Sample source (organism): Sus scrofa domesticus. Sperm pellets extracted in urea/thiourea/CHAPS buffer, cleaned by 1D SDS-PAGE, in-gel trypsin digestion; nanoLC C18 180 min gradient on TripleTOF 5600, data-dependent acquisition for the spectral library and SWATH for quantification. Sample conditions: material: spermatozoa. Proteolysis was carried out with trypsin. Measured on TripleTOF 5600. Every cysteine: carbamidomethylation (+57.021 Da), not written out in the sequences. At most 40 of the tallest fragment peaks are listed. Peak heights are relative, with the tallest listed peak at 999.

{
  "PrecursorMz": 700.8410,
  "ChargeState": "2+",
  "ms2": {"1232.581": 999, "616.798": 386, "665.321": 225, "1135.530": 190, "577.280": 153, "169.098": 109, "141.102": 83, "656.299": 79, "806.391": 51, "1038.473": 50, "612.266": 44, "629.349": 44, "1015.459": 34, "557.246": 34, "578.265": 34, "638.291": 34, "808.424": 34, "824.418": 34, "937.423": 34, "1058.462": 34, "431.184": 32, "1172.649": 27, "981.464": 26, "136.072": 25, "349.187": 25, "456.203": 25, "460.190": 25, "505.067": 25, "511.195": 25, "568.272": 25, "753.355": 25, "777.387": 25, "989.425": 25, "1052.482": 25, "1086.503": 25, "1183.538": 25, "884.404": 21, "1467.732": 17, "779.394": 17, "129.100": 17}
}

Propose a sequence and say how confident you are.
#1 APPPTCTVPMMAK	very strong, 99%

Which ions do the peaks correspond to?
y3 349.19, y5 577.28, y7 777.39, y8 937.42, y9 1038.47, y10 1135.53, y10²⁺ 568.27, y11 1232.58, y11²⁺ 616.80, y12²⁺ 665.32, b2 169.10, b10 1052.48, b11 1183.54, b8-H2O 806.39, a2 141.10

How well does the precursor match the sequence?
A theoretical m/z of 700.8404 puts the error at +0.9 ppm.